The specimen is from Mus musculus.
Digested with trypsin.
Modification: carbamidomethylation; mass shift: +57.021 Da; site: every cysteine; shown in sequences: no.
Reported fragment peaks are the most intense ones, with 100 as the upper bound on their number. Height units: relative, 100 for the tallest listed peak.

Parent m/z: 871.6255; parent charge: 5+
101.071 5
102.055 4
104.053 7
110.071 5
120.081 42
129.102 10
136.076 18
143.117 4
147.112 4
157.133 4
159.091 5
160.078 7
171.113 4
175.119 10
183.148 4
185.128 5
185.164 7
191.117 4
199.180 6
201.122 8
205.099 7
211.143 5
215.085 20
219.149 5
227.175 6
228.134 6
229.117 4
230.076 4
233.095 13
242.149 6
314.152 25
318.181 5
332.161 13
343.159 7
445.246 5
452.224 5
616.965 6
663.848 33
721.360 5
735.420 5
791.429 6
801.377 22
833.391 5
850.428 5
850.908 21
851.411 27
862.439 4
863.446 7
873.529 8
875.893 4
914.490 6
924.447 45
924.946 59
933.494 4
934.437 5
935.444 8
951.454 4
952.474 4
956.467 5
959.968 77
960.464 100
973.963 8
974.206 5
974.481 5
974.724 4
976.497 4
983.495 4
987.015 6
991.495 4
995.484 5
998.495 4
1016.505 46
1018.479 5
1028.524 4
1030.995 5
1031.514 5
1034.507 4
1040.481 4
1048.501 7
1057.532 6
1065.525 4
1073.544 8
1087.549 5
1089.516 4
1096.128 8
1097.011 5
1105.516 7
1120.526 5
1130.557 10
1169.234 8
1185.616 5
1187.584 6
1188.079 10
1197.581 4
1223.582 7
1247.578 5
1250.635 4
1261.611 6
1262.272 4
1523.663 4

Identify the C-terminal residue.
Arginine, symbol R.

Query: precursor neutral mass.
Take the m/z, subtract 1.00728, multiply what remains by 5, and you get 4353.091 Da.

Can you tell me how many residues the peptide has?
35 residues in total.

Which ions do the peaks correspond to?
mz,ion
175.119,y1
452.224,y3
960.464,y7
663.848,y10++
721.360,y11++
801.377,y12++
850.908,y13++
924.447,y14++
959.968,y15++
1016.505,y16++
1187.584,y19++
233.095,b2
332.161,b3
445.246,b4
934.437,b15++
1048.501,b17++
1105.516,b18++
1040.481,y8-NH3
951.454,y15-NH3++
215.085,b2-H2O
314.152,b3-H2O
833.391,b7-NH3
875.893,b14-H2O++
1097.011,b18-NH3++
205.099,a2
157.133,LA-CO internal
185.128,LA internal
199.180,LL-CO internal
201.122,TV internal
227.175,LL internal
228.134,NL internal
229.117,EV internal
230.076,DN internal
242.149,LQ internal
318.181,AFV internal
343.159,LDN internal
101.071,immonium Q
102.055,immonium E
104.053,immonium M
110.071,immonium H
120.081,immonium F
136.076,immonium Y
851.411,y13++ isotope
924.946,y14++ isotope
1188.079,y19++ isotope

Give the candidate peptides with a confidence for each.
MTVLQNYFEQNRDEVLDNLLAFVCDIRPEIHENYR
Match confidence: 0.99

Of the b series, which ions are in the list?
b2, b3, b4, b15, b17 and b18.